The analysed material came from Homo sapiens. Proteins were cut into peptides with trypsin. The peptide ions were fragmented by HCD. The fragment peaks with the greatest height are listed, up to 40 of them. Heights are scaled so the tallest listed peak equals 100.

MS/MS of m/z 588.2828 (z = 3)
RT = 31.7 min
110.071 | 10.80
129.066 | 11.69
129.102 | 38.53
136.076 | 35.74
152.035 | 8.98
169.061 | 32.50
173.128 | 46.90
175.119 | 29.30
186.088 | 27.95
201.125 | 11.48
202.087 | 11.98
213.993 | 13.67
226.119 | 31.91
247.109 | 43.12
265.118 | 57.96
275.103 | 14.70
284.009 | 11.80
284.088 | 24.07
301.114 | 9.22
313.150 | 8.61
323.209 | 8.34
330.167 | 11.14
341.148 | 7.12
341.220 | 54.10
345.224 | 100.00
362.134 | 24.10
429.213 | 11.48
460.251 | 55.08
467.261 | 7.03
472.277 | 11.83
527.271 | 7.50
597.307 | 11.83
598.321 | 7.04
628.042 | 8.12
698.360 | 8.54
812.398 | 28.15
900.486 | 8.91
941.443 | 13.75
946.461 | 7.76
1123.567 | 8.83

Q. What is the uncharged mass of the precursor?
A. 1761.827 Da, the result of (m/z minus 1.00728) times 3.

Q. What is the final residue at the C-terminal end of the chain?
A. Arginine, R.

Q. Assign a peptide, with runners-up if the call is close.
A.
1. EYSISNKENTHN(+0.98)GLR, confident

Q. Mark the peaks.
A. y3 345.224; a2 265.118; y4 460.251; int(SI-CO) 173.128; Imm-Y 136.076; y1 175.119; y7 812.398; b3-H2O 362.134; b2-H2O 275.103; y8 941.443; y5 597.307; int(SI) 201.125; Imm-H 110.071; y6 698.360

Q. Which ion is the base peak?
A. Ion: y3. m/z: 345.224. Corresponds to the last 3 residues (GLR), charge 1+.